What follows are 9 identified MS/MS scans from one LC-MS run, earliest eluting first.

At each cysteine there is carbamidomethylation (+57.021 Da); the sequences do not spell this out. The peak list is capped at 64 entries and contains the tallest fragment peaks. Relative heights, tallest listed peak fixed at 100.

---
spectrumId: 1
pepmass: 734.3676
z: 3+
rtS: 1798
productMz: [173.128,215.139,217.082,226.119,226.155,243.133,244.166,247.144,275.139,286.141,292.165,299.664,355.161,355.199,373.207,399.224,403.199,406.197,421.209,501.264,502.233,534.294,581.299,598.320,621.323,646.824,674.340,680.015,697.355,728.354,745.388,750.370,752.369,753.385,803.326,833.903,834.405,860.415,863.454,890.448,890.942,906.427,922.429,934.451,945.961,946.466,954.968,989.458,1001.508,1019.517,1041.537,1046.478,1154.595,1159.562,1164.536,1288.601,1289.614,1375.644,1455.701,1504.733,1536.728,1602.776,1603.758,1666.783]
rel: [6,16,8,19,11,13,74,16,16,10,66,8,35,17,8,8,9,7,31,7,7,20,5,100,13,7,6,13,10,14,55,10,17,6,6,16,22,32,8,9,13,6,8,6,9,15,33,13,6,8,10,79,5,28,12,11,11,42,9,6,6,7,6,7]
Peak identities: int. EI-CO at 215.139 | int. SE at 217.082 | int. PQ at 226.119 | y_2-H2O at 226.155 | int. EI at 243.133 | y_2 at 244.166 | b_2-NH3 at 275.139 | b_2 at 292.165 | y_5^2 at 299.664 | int. PQE at 355.161 | y_3-H2O at 355.199 | y_3 at 373.207 | b_3-H2O at 403.199 | int. EIY at 406.197 | b_3 at 421.209 | y_4 at 501.264 | int. FPQE at 502.233 | b_4 at 534.294 | y_5-NH3 at 581.299 | y_5 at 598.320 | b_5 at 697.355 | b_12^2 at 728.354 | y_6 at 745.388 | y_13^2 at 752.369 | y_14^2 at 833.903 | y_14^2+i at 834.405 | y_7 at 860.415 | y_15^2 at 890.448 | y_15^2+i at 890.942 | y_16-H2O^2 at 945.961 | y_16-H2O^2+i at 946.466 | y_16^2 at 954.968 | y_8 at 989.458 | b_8 at 1041.537 | y_9 at 1046.478 | b_9 at 1154.595 | y_10 at 1159.562 | y_11 at 1288.601 | y_11+i at 1289.614 | y_12 at 1375.644 | b_12 at 1455.701 | b_13 at 1602.776 | y_14 at 1666.783
Top candidate: YKEIYKSELGEDFPQEPK isolated at M+1 - 99%
PTMs: none; Molecular formula: C101H150N22O33; Neutral mass: 2200.081 Da (M+1 peak)

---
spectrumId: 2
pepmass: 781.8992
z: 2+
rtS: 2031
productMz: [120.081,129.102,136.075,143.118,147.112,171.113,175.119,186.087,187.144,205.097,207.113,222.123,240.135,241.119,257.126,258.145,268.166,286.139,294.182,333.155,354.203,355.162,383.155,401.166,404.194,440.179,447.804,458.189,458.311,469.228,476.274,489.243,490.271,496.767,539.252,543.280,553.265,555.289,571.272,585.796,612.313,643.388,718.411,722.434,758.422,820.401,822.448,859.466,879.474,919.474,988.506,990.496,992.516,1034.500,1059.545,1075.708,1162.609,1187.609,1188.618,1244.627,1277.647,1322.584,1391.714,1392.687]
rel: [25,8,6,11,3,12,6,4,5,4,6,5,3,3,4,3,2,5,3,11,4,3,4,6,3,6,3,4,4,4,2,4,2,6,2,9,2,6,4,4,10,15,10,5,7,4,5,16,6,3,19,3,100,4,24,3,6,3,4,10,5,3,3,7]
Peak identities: imm F at 120.081 | a_2 at 143.118 | b_2 at 171.113 | y_1 at 175.119 | int. GQA at 257.126 | int. FGQ at 333.155 | int. FGQA at 404.194 | y_4 at 458.311 | y_11-NH3^2 at 585.796 | y_6 at 643.388 | y_7 at 758.422 | y_8 at 859.466 | y_9 at 988.506 | y_10 at 1059.545 | y_11 at 1187.609 | y_11+i at 1188.618 | y_12 at 1244.627 | y_13 at 1391.714
Top candidate: AVFGQAETDGQGLIR isolated at M+1 - 90%
PTMs: none; Molecular formula: C67H108N20O23; Neutral mass: 1561.784 Da (M+1 peak)

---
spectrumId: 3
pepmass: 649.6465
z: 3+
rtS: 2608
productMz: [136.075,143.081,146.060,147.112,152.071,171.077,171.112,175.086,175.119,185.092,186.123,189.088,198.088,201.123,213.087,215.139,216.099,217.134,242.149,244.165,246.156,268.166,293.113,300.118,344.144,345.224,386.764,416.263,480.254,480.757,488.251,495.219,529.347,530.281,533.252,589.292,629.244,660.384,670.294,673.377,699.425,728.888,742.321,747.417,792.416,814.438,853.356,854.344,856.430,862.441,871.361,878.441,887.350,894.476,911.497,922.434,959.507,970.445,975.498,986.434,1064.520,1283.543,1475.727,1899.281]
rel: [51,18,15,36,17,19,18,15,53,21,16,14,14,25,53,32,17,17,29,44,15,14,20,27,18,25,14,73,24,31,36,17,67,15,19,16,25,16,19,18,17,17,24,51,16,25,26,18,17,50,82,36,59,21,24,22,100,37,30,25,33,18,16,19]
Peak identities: y_1 at 175.119 | int. AVA at 242.149 | y_2 at 246.156 | y_3 at 345.224 | y_4 at 416.263 | y_9^2 at 488.251 | int. HDLE at 495.219 | y_5 at 529.347 | b_6 at 629.244 | y_6 at 660.384 | b_7 at 742.321 | y_7 at 747.417 | b_8-H2O at 853.356 | y_8 at 862.441 | b_8 at 871.361 | b_9 at 970.445 | y_9 at 975.498
Top candidate: SASMHDLEVP[+15.9949]DSMLAVAR isolated at M+2 - 98%
PTMs: oxidation on P10; Molecular formula: C80H133N23O29S2; Neutral mass: 1945.918 Da (M+2 peak)

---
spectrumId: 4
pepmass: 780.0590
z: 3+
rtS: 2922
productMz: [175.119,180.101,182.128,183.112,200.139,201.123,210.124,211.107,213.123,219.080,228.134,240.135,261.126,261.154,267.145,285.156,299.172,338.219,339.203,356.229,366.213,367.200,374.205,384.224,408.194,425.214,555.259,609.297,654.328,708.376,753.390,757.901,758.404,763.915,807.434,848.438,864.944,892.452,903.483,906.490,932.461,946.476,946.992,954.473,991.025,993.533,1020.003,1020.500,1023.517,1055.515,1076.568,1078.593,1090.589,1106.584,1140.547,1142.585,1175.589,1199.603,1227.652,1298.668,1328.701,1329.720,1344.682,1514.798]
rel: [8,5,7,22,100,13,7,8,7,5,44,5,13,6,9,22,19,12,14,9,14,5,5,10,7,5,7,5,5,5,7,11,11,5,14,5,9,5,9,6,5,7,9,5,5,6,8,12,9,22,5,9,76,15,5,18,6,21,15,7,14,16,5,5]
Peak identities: y_1 at 175.119 | int. VT-H2O at 183.112 | a_2 at 200.139 | int. VT at 201.123 | b_2-H2O at 210.124 | b_2-NH3 at 211.107 | int. AM[+15.9949] at 219.080 | b_2 at 228.134 | b_3 at 299.172 | int. SVTH at 425.214 | y_5 at 609.297 | y_6 at 708.376 | y_14^2 at 757.901 | y_14^2+i at 758.404 | y_7 at 807.434 | b_16^2 at 864.944 | y_8 at 906.490 | y_17^2 at 946.476 | y_9 at 993.533 | y_18^2 at 1020.003 | y_18^2+i at 1020.500 | y_19-CH4SO^2 at 1023.517 | y_19^2 at 1055.515 | y_10 at 1090.589 | y_11 at 1227.652 | y_12 at 1328.701 | y_14 at 1514.798
Top candidate: NIAM[+15.9949]YDVSVTHPSVVVSEAFR isolated at M+1 - 99%
PTMs: oxidation on M4; Molecular formula: C103H161N27O33S; Neutral mass: 2337.155 Da (M+1 peak)

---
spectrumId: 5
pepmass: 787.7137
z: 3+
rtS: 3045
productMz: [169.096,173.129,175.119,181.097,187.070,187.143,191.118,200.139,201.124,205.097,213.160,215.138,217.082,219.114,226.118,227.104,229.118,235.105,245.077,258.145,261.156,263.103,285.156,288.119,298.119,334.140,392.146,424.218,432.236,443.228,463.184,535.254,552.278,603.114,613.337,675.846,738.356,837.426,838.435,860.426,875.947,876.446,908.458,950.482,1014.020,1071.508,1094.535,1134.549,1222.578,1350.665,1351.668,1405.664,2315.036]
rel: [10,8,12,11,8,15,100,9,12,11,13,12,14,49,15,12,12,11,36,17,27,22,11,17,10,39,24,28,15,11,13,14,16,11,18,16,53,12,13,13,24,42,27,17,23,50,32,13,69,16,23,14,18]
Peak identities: int. GE at 187.070 | int. TL-CO at 187.143 | a_2 at 191.118 | int. FG at 205.097 | int. TL at 215.138 | int. DE-CO at 217.082 | b_2 at 219.114 | int. DE at 245.077 | y_2 at 261.156 | int. FD at 263.103 | int. GET at 288.119 | b_3 at 334.140 | int. FDE at 392.146 | y_3 at 424.218 | b_4 at 463.184 | y_4-NH3 at 535.254 | y_4 at 552.278 | y_12^2 at 675.846 | y_5 at 738.356 | y_6 at 837.426 | y_15-H2O^2 at 838.435 | y_16^2 at 875.947 | y_16^2+i at 876.446 | y_7 at 908.458 | y_19^2 at 1071.508 | y_9 at 1094.535 | y_11 at 1222.578 | y_12 at 1350.665 | y_12+i at 1351.668
Top candidate: AFDEFGETLKGAGEAVWQYNK isolated at M+1 - 99%
PTMs: none; Molecular formula: C108H154N26O34; Neutral mass: 2360.119 Da (M+1 peak)

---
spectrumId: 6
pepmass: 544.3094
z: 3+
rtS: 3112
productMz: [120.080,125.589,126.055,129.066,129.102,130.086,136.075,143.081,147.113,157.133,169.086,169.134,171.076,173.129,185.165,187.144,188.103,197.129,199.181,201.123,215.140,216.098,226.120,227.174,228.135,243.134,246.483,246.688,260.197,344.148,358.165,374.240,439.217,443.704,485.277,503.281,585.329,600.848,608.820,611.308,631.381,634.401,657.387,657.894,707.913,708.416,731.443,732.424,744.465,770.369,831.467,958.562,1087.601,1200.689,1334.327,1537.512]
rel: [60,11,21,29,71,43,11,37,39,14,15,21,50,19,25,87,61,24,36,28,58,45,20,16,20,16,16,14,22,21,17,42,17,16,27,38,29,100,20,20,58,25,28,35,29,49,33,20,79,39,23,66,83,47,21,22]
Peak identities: y_1-H2O at 129.102 | y_1-NH3 at 130.086 | y_1 at 147.113 | int. TL-CO at 187.144 | a_2 at 188.103 | int. TL-H2O at 197.129 | int. LL-CO at 199.181 | int. TL at 215.140 | b_2 at 216.098 | int. LL at 227.174 | int. NL at 228.135 | int. LE at 243.134 | y_2 at 260.197 | int. EDV at 344.148 | y_3 at 374.240 | y_4-H2O at 485.277 | y_4 at 503.281 | y_10^2 at 600.848 | y_5 at 631.381 | y_11^2 at 657.387 | y_11^2+i at 657.894 | y_12^2 at 707.913 | y_12^2+i at 708.416 | y_6 at 744.465 | b_7-NH3 at 770.369 | y_8 at 958.562 | y_9 at 1087.601 | y_10 at 1200.689
Top candidate: NTTLLEDVLKENLK isolated at M+1 - 99%
PTMs: none; Molecular formula: C71H124N18O25; Neutral mass: 1629.906 Da (M+1 peak)

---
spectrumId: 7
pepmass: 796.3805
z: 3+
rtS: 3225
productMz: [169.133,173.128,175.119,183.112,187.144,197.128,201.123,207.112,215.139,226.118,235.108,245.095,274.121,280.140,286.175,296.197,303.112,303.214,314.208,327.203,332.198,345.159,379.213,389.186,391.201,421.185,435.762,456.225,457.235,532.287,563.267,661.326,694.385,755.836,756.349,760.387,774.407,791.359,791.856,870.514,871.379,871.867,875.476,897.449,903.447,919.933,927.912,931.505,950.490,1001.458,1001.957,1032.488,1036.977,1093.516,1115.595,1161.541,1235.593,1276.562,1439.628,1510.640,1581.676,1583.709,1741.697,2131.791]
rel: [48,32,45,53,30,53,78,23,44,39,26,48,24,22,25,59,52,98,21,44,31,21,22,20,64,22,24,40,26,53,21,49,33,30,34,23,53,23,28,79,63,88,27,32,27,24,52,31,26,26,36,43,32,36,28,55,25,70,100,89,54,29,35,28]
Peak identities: a_2 at 173.128 | y_1 at 175.119 | b_2-H2O at 183.112 | int. TL-CO at 187.144 | int. TL-H2O at 197.128 | b_2 at 201.123 | int. AY-CO at 207.112 | int. TL at 215.139 | int. AY at 235.108 | int. LC at 274.121 | int. TLA at 286.175 | b_3-H2O at 296.197 | int. CAA at 303.112 | y_2 at 303.214 | b_3 at 314.208 | int. LAF at 332.198 | int. LCA at 345.159 | y_5 at 532.287 | y_6 at 661.326 | y_13^2 at 755.836 | y_7 at 774.407 | y_14^2 at 791.359 | y_14^2+i at 791.856 | y_15^2 at 871.379 | y_8 at 903.447 | y_16^2 at 927.912 | y_17^2 at 1001.458 | y_17^2+i at 1001.957 | y_9 at 1032.488 | y_18^2 at 1036.977 | y_19^2 at 1093.516 | y_10 at 1161.541 | y_11 at 1276.562 | y_12 at 1439.628 | y_13 at 1510.640 | y_14 at 1581.676
Top candidate: VTLAFLCAAYDEEELEGGDKR isolated at M+1 - 99%
PTMs: only the fixed ones; Molecular formula: C103H160N26O37S; Neutral mass: 2386.120 Da (M+1 peak)

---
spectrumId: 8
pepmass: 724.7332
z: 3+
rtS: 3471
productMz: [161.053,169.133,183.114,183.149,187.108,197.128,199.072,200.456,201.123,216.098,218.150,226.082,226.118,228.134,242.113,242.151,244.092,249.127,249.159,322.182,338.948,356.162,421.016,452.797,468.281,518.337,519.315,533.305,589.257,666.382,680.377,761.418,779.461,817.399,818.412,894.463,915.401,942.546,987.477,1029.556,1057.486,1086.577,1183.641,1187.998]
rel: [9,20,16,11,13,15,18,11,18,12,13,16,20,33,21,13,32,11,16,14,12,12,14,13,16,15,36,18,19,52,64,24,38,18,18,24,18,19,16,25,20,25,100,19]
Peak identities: y_2-NH3 at 201.123 | y_2 at 218.150 | b_2 at 228.134 | int. PGS at 242.113 | int. YLKL at 518.337 | y_5 at 519.315 | y_6 at 666.382 | y_7 at 779.461 | b_14-NH3^2 at 818.412 | y_8 at 942.546 | y_9 at 1029.556 | y_10 at 1086.577 | y_11 at 1183.641
Top candidate: INENYLKLPGSYLFSTIAK isolated at M+1 - 98%
PTMs: none; Molecular formula: C102H159N23O29; Neutral mass: 2171.178 Da (M+1 peak)

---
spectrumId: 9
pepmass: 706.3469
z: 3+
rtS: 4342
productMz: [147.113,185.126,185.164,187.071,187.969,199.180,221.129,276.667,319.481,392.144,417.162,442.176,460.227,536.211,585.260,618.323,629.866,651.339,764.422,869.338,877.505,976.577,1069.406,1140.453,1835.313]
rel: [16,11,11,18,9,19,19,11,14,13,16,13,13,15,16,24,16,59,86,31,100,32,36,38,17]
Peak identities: y_1 at 147.113 | int. GE at 187.071 | a_2 at 221.129 | int. EDF at 392.144 | int. TGEE at 417.162 | y_5 at 651.339 | y_6 at 764.422 | b_8 at 869.338 | y_7 at 877.505 | y_8 at 976.577 | b_10 at 1069.406 | b_11 at 1140.453
Top candidate: TFGM[+15.9949]TGEEAEAVIIEDFLK isolated at M+1 - 90%
PTMs: oxidation on M4; Molecular formula: C94H146N20O33S; Neutral mass: 2116.019 Da (M+1 peak)

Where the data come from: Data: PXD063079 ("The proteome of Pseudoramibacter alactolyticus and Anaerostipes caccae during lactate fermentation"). The study's record names Anaerostipes caccae and Pseudoramibacter alactolyticus. The sample: material: cells; time: mid-exponential phase. Peptides were produced with trypsin as the protease. MS instrument: Q Exactive | fragmentation: HCD.